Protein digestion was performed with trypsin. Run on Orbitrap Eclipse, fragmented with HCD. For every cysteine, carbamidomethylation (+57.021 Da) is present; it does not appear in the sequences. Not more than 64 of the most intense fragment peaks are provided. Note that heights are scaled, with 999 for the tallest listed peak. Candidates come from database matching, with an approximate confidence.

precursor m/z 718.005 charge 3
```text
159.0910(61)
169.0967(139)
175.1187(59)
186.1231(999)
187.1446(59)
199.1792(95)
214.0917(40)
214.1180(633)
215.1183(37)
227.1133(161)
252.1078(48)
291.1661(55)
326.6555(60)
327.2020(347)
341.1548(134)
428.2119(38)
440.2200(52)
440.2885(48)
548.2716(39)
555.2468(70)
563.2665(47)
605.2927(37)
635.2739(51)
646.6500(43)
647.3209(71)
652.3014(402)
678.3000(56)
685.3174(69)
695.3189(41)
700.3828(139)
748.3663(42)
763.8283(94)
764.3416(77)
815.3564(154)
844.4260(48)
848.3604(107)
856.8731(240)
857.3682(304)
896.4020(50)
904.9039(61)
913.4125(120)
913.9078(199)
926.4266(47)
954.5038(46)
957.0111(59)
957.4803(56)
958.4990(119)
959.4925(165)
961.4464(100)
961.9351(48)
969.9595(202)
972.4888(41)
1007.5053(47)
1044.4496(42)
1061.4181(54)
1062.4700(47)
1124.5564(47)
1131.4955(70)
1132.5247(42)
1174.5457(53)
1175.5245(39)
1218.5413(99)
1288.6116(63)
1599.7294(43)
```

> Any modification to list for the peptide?
No, none.

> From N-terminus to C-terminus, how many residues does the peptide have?
Residue count: 19.

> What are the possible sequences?
  NVIIWGNHSSTQYPDVNHA | 99%

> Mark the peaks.
186.1231 (a2), 214.1180 (b2), 652.3014 (y6), 327.2020 (b3), 857.3682 (y15++ iso1), 856.8731 (y15++), 969.9595 (y17++), 913.9078 (y16++ iso1), 227.1133 (y2), 815.3564 (y7), 341.1548 (y3), 913.4125 (y16++), 848.3604 (y15-NH3++), 961.4464 (y17-NH3++), 1218.5413 (y11), 763.8283 (y14++), 555.2468 (y5), 1131.4955 (y10), 159.0910 (immonium W), 904.9039 (y16-NH3++), 326.6555 (y6++), 678.3000 (y12++), 440.2200 (y4), 635.2739 (y6-NH3), 252.1078 (int(NH)), 440.2885 (b4), 605.2927 (b11++)

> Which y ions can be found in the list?
y2, y3, y4, y5, y6, y7, y10, y11, y12, y14, y15, y16 and y17.

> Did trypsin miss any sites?
The peptide contains none.

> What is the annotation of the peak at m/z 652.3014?
What appears at m/z 652.3014 is y6, namely the last 6 residues (PDVNHA), charge 1+.

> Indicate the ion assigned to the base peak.
Peak at m/z 186.1231, assigned a2: the first 2 residues (NV), charge 1+, minus CO.